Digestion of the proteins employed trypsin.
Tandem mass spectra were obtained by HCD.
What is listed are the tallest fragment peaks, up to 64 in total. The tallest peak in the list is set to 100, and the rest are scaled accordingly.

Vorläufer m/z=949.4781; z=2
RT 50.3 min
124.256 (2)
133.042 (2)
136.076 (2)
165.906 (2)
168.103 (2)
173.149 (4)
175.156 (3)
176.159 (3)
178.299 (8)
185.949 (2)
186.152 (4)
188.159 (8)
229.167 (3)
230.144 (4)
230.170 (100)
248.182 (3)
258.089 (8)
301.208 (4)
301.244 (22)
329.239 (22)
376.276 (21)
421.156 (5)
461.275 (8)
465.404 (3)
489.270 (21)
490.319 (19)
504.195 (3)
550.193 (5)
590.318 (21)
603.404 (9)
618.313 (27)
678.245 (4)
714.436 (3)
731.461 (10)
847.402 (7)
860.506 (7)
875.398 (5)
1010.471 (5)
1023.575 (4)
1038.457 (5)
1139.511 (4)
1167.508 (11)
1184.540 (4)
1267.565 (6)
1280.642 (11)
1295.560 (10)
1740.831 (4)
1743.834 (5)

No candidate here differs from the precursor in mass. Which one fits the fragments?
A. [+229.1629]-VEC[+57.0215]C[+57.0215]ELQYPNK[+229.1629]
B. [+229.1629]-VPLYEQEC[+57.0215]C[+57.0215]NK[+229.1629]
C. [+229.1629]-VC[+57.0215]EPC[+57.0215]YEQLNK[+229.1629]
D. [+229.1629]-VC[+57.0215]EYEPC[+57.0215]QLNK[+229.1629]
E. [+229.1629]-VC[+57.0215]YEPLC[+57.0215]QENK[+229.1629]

C, that is, [+229.1629]-VC[+57.0215]EPC[+57.0215]YEQLNK[+229.1629].

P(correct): 99%
Labelled peaks:
- C(cam) immonium, 133.04
- Y immonium, 136.08
- cleaved tag, 230.17
- internal-PC[+57.0215], 258.09
- a(1), 301.24
- b(1), 329.24
- y(1), 376.28
- internal-PC[+57.0215]Y, 421.16
- a(2), 461.28
- b(2), 489.27
- y(2), 490.32
- internal-EPC[+57.0215]Y, 550.19
- a(3), 590.32
- y(3), 603.40
- b(3), 618.31
- y(4)-NH3, 714.44
- y(4), 731.46
- a(5), 847.40
- y(5), 860.51
- b(5), 875.40
- a(6), 1010.47
- y(6), 1023.58
- b(6), 1038.46
- a(7), 1139.51
- b(7), 1167.51
- a(8), 1267.57
- y(8), 1280.64
- b(8), 1295.56